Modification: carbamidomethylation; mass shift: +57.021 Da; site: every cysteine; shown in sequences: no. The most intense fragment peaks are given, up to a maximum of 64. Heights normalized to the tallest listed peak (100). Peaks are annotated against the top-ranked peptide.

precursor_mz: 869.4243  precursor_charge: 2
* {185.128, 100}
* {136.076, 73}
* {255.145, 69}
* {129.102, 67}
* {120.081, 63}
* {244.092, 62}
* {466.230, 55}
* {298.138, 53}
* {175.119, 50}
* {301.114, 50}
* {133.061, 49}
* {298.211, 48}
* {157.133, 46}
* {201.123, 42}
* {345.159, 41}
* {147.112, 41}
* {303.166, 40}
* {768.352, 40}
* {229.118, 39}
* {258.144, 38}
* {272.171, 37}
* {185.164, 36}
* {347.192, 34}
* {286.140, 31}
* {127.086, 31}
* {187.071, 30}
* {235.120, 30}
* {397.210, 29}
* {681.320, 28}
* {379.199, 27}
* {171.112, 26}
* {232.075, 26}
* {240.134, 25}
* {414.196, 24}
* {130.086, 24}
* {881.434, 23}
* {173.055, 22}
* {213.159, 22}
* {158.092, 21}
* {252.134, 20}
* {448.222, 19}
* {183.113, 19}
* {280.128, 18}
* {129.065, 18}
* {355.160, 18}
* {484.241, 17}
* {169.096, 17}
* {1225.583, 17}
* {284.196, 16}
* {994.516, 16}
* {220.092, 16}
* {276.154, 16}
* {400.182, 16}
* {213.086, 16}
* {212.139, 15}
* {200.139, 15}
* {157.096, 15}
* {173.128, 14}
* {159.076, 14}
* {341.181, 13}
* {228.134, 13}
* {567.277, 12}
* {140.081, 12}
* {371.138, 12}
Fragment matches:
136.076	Y immonium
129.102	y1-H2O
301.114	int GDQ
298.211	int ALL
345.159	int CAL
147.112	y1
768.352	y8
258.144	a3
347.192	y3
286.140	b3
681.320	y7
171.112	b2
414.196	b4
130.086	y1-NH3
881.434	y9
1225.583	y12
994.516	y10
276.154	y2
400.182	int GDQV
567.277	y5
Best hit: IGDQVCALLSGGGYAEK, probability 99%
Modifications: only the fixed ones; Monoisotopic mass: 1736.8403 Da; Precursor error: -3.6 ppm; Explained intensity: 33%; Bonds covered: 12 of 16; Precursor neutral mass: 1736.834 Da; Stretches of unproven order: I1-G2, C6-A7, G13-Y14

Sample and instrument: Proteins were proteolysed with trypsin. Fragmented by HCD.